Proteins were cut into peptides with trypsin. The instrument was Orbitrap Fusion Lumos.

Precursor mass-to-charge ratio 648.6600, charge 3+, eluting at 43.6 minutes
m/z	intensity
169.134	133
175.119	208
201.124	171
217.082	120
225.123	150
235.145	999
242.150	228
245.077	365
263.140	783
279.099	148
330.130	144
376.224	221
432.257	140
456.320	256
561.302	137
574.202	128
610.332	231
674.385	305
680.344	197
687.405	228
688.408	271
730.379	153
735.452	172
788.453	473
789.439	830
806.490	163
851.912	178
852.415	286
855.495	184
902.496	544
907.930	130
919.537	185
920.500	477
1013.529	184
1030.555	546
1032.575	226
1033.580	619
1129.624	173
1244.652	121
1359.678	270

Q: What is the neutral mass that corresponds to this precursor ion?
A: The value is 1942.958 Da, the product of (m/z − 1.00728) and 3.

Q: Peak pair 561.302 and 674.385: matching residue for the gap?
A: The spacing comes out at 113.083. That corresponds to leucine or isoleucine (L/I), residue mass 113.084.

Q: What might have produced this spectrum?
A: LQDEVDDVQLN(+0.98)LEKER - 95%

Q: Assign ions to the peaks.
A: 1030.555: y8, 902.496: y7, 674.385: y5, 852.415: y14++ 13C, 1359.678: y11, 242.150: b2, 175.119: y1, 680.344: y11++, 1013.529: y8-NH3, 851.912: y14++, 1129.624: y9, 225.123: b2-NH3, 330.130: internal VDD, 432.257: y3, 561.302: y4, 1244.652: y10